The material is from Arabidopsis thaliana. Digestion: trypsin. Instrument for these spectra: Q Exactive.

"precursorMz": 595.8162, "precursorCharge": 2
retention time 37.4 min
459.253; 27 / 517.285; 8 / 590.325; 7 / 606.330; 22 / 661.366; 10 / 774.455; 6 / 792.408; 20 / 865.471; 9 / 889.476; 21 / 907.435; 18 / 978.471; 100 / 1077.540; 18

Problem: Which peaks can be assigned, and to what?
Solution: 978.471 -> y9; 459.253 -> y5; 606.330 -> y6; 792.408 -> y7; 1077.540 -> y10; 907.435 -> y8

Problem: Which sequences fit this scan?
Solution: IVADWFGPASK
ID confidence: 99%
Could also be: nothing close

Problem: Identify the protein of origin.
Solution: Monogalactosyldiacylglycerol synthase 1, chloroplastic (MGD1, O81770), residues 481 to 491; number of other genes with the same peptide: 3.

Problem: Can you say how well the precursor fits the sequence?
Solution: From the calculated m/z, 595.8139, an error of +3.9 ppm follows.

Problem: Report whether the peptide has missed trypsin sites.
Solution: None present.